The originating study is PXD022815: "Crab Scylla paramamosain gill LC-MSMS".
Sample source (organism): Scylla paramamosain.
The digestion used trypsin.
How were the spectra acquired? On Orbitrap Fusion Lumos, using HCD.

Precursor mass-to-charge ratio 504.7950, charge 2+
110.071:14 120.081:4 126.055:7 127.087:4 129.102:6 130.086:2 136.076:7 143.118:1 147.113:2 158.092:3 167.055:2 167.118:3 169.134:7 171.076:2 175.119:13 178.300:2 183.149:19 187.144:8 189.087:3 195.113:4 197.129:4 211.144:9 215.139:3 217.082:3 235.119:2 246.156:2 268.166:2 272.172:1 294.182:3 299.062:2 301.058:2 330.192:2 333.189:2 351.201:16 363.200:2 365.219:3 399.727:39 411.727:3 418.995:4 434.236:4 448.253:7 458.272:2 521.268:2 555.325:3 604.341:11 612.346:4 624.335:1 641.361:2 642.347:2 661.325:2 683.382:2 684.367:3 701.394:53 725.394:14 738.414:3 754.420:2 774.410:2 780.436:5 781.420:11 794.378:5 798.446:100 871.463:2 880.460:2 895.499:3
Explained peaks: y1-NH3 158.092, internal-PP-CO 167.118, internal-PV-CO 169.134, internal-TS-H2O 171.076, y1 175.119, a2 183.149, internal-TS 189.087, internal-PP 195.113, internal-PV 197.129, b2 211.144, y2 246.156, internal-PVA 268.166, internal-PPV 294.182, y3 333.189, y7(2+) 351.201, internal-PPVA 365.219, y8(2+) 399.727, y4 434.236, y9(2+) 448.253, y6 604.341, y7-H2O 683.382, y7-NH3 684.367, y7 701.394, y8-H2O 780.436, y8-NH3 781.420, y8 798.446, y9 895.499
First choice: LPPPVATSAR (prob. 99%)
PTMs: none
Monoisotopic mass: 1007.5764 Da
Precursor error: -0.9 ppm
Share of listed intensity explained: 71%
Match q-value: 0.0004
Source protein: Cubilin (O3P69_001286, A0AAW0URK2)
Precursor neutral mass: 1007.575 Da
Residues the ladder does not order: V5-A6